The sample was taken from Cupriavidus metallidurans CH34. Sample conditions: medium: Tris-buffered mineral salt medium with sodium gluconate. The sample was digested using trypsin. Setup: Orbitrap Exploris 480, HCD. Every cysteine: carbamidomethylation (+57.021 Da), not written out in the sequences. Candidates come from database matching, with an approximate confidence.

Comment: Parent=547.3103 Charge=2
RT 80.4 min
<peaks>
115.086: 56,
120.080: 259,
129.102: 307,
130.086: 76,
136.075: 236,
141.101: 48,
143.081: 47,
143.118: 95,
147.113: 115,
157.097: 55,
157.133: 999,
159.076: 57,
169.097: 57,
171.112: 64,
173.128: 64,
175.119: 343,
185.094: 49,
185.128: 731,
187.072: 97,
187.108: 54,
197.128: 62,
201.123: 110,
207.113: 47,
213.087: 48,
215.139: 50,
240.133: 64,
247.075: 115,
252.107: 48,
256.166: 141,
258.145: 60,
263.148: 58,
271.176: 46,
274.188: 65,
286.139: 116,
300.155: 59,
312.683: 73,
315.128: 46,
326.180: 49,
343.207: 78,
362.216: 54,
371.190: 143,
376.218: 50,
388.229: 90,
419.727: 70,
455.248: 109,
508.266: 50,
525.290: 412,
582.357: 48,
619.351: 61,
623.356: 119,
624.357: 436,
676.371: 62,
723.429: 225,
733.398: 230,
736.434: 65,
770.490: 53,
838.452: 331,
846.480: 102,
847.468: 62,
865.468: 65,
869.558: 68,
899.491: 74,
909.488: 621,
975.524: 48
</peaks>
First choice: ALADVVHNVR, 0.99
Mods: none; Chemical formula: C47H80N16O14; Monoisotopic mass: 1092.6040 Da; Intensity explained: 60%; Bonds covered: 8 of 9; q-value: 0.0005; Protein match: Flavin prenyltransferase UbiX (ubiX, Q1LIE9); Residues: 65-74; Organism: Cupriavidus metallidurans; Precursor neutral mass: 1092.606 Da; Residues the ladder does not order: A1-L2
Fragment ions: {"a2": 157.13, "internal AD-28": 159.08, "y1": 175.12, "b2": 185.13, "internal AD": 187.07, "internal HN": 252.11, "b3": 256.17, "y2": 274.19, "internal ADV": 286.14, "internal LAD": 300.16, "y5^2+": 312.68, "y6^2+": 362.22, "b4": 371.19, "y3": 388.23, "y7^2+": 419.73, "y8^2+": 455.25, "y4-17": 508.27, "y4": 525.29, "y5": 624.36, "y6": 723.43, "y7": 838.45, "y8": 909.49}